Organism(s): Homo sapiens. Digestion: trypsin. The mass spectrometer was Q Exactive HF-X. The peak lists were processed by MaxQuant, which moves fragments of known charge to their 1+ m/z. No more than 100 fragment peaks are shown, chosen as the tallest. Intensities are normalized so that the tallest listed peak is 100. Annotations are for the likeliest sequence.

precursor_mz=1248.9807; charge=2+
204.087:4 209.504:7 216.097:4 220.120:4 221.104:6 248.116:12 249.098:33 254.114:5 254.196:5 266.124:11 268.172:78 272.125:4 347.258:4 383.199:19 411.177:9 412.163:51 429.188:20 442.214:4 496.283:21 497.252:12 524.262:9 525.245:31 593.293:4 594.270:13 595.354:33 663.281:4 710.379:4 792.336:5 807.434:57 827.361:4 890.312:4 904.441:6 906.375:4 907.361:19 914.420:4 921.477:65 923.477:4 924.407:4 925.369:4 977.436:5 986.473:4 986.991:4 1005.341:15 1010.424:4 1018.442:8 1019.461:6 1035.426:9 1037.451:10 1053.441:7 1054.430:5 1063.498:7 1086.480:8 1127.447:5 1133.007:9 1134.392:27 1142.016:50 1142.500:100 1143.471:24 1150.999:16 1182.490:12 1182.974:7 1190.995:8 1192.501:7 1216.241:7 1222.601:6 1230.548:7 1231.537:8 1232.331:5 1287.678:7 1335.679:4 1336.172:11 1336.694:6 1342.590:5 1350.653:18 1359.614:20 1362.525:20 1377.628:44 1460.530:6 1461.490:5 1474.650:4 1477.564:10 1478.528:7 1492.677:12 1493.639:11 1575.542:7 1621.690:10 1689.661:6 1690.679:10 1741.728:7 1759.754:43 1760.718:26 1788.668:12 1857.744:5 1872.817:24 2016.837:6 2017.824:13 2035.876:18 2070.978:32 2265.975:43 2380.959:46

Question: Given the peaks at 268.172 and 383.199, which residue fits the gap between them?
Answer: They sit 115.027 apart, and that matches aspartate (D) (residue mass 115.027).

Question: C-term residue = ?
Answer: R = arginine.

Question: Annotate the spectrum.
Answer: y2 268.172, y3 383.199, y4 496.283, y5 595.354, y6 710.379, y7 807.434, y8 921.477, y12 1377.628, y14 1621.690, b2 266.124, b3 429.188, y8-17 904.441, y12-18 1359.614, y13-18 1474.650, b2-18 248.116, b2-17 249.098, b3-18 411.177, b3-17 412.163, b4-18 524.262, b4-17 525.245, b12-98 1478.528

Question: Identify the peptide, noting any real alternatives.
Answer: QHYLS[Phospho]S[Phospho]EDEPDDNPDVLDSR[Label:13C(6)]
Estimated confidence: near certain, 99%
Could also be: none in contention

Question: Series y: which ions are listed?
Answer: y2, y3, y4, y5, y6, y7, y8, y12 and y14.